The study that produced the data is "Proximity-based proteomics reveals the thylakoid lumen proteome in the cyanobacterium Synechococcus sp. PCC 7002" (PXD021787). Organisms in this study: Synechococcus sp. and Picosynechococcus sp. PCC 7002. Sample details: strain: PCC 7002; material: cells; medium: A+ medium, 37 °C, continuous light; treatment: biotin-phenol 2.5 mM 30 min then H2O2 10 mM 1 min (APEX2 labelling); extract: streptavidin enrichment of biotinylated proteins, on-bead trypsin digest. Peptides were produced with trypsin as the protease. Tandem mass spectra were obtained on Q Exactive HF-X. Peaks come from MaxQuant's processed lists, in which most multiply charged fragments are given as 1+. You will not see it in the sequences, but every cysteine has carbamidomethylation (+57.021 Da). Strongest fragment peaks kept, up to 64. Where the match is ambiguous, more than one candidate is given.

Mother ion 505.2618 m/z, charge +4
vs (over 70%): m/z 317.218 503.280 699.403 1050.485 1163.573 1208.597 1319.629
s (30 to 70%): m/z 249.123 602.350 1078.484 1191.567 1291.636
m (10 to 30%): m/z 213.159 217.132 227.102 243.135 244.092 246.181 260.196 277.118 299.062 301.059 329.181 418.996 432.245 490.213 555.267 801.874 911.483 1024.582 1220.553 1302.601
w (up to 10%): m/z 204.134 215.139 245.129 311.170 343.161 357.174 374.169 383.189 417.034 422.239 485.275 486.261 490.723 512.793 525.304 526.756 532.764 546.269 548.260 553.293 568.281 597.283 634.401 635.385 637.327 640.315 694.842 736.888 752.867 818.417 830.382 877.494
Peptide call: no confident match